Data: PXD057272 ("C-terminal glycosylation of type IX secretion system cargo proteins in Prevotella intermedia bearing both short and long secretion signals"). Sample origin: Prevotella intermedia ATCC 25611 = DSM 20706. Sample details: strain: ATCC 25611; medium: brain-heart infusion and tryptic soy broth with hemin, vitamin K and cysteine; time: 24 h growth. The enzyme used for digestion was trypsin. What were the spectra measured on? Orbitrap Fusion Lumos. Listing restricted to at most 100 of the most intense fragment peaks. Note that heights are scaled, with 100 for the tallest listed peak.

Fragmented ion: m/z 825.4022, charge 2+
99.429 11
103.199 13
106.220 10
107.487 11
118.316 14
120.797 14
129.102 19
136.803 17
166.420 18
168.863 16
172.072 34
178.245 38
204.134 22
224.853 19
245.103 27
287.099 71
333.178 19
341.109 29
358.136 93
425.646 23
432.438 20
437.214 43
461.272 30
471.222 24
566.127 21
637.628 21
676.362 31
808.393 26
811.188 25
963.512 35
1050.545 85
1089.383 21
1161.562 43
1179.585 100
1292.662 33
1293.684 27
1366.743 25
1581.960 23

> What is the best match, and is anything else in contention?
NGDAIESSTVSQKEGK
Est. probability: 99%

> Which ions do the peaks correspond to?
y2 +GK = 204.134 | y3 +E = 333.178 | y4 +K = 461.272 | y6 +SQ = 676.362 | y9 +STV = 963.512 | y10 +S = 1050.545 | y11 +E = 1179.585 | y12 +I = 1292.662 | b2 +NG = 172.072 | b3 +D = 287.099 | b4 +A = 358.136 | b5 +I = 471.222 | y1-H2O = 129.102 | b4-NH3 = 341.109